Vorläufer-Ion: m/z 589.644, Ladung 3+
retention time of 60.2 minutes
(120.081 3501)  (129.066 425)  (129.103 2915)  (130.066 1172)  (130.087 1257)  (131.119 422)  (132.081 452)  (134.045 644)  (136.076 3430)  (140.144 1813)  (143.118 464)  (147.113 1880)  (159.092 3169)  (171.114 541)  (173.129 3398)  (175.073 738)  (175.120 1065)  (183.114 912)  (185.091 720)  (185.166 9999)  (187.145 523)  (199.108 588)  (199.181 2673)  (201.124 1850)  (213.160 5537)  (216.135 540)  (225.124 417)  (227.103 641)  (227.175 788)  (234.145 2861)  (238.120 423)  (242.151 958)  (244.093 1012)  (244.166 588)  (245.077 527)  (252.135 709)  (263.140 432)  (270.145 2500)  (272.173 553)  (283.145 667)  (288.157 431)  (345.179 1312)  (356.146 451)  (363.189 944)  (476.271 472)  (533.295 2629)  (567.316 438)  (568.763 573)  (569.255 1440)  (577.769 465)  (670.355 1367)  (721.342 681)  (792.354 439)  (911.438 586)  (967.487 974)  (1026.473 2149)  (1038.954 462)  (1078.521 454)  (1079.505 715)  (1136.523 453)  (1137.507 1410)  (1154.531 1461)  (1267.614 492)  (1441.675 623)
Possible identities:
- VLLSPDY(ph)LPAMRRR | 20%
- SKEQRYSPAEIPHPK | 10%
- VLLS(ph)PDYLPAMRRR | 5%
- something unlisted | 65%
Neutral mass: 1765.910 Da
Peak identities, assuming the first:
(120.081 3501) [unassigned]  (129.066 425) [unassigned]  (129.103 2915) [unassigned]  (130.066 1172) [unassigned]  (130.087 1257) [unassigned]  (131.119 422) [unassigned]  (132.081 452) [unassigned]  (134.045 644) [unassigned]  (136.076 3430) [imm. Y]  (140.144 1813) [unassigned]  (143.118 464) [unassigned]  (147.113 1880) [unassigned]  (159.092 3169) [unassigned]  (171.114 541) [unassigned]  (173.129 3398) [unassigned]  (175.073 738) [unassigned]  (175.120 1065) [y1]  (183.114 912) [unassigned]  (185.091 720) [unassigned]  (185.166 9999) [a2]  (187.145 523) [unassigned]  (199.108 588) [unassigned]  (199.181 2673) [unassigned]  (201.124 1850) [unassigned]  (213.160 5537) [b2]  (216.135 540) [unassigned]  (225.124 417) [unassigned]  (227.103 641) [unassigned]  (227.175 788) [unassigned]  (234.145 2861) [unassigned]  (238.120 423) [unassigned]  (242.151 958) [unassigned]  (244.093 1012) [unassigned]  (244.166 588) [y3++]  (245.077 527) [unassigned]  (252.135 709) [unassigned]  (263.140 432) [unassigned]  (270.145 2500) [unassigned]  (272.173 553) [unassigned]  (283.145 667) [unassigned]  (288.157 431) [unassigned]  (345.179 1312) [unassigned]  (356.146 451) [unassigned]  (363.189 944) [unassigned]  (476.271 472) [unassigned]  (533.295 2629) [unassigned]  (567.316 438) [unassigned]  (568.763 573) [unassigned]  (569.255 1440) [unassigned]  (577.769 465) [unassigned]  (670.355 1367) [unassigned]  (721.342 681) [y11++]  (792.354 439) [unassigned]  (911.438 586) [unassigned]  (967.487 974) [unassigned]  (1026.473 2149) [unassigned]  (1038.954 462) [unassigned]  (1078.521 454) [b9]  (1079.505 715) [unassigned]  (1136.523 453) [unassigned]  (1137.507 1410) [unassigned]  (1154.531 1461) [unassigned]  (1267.614 492) [unassigned]  (1441.675 623) [y11]

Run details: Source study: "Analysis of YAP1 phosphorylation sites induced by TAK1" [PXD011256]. Sampled organism(s): Homo sapiens. The study maps YAP residues phosphorylated by the kinase TAK1. Flag-tagged YAP was immunoprecipitated from HEK293T cells co-transfected with HA-tagged wild-type TAK1 or a kinase-dead TAK1 mutant, and its phosphorylation sites were compared by LC-MS/MS. The sample: strain: HEK293T; material: cells; genotype: Flag-YAP with HA-TAK1 kinase-dead overexpression; extract: anti-Flag immunoprecipitate (YAP). Peptides were produced with trypsin as the protease. Fragment spectra were generated by HCD and measured on LTQ Orbitrap Elite.